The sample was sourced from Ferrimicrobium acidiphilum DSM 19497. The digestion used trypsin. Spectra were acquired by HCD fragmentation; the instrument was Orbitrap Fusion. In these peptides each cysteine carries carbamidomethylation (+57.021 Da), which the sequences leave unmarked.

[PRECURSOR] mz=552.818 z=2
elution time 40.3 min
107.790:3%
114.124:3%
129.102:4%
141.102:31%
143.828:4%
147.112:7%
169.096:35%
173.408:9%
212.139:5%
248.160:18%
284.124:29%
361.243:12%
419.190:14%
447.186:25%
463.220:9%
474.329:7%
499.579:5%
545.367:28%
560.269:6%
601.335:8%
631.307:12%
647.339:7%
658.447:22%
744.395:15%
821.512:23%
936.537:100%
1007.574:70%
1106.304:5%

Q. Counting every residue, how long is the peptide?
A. 10 residues.

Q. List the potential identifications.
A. PADYIALLTK (prob. 99%)

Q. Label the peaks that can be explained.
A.
  129.102 y1-H2O
  141.102 a2
  147.112 y1
  169.096 b2
  248.160 y2
  284.124 b3
  361.243 y3
  419.190 a4
  447.186 b4
  463.220 int(ADYI)
  474.329 y4
  545.367 y5
  560.269 b5
  631.307 b6
  658.447 y6
  744.395 b7
  821.512 y7
  936.537 y8
  1007.574 y9

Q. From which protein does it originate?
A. Imidazolonepropionase (hutI, A0A0D8FUI9), residues 184 to 193.